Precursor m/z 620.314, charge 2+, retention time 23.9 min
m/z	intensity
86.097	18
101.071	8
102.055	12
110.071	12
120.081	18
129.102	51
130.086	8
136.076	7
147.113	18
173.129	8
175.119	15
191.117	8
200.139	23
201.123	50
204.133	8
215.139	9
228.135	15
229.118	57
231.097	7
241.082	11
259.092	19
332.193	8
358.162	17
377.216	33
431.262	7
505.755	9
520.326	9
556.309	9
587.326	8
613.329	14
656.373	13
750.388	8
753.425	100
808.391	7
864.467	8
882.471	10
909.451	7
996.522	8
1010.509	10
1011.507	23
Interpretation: VEEEPPQVGQK - 0.99
Chemical formula: C53H86N14O20
Calculated monoisotopic mass: 1238.6143 Da
Cleavages seen: 7 of 10
Observed mass: 1238.613 Da
Explained peaks: 101.071 [imm Q], 102.055 [imm E], 129.102 [y1-H2O], 130.086 [y1-NH3], 147.113 [y1], 200.139 [int(QV-CO)], 201.123 [a2], 228.135 [int(QV)], 229.118 [b2], 231.097 [int(EE-CO)], 241.082 [int(EE-H2O)], 259.092 [int(EE)], 332.193 [y3], 358.162 [b3], 377.216 [y7++], 431.262 [y4], 656.373 [y6], 753.425 [y7], 882.471 [y8], 1011.507 [y9]

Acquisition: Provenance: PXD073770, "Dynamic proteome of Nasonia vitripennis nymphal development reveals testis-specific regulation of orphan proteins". Source species: Nasonia vitripennis. The protease here was trypsin. The mass spectrometer used for acquisition was Q Exactive HF.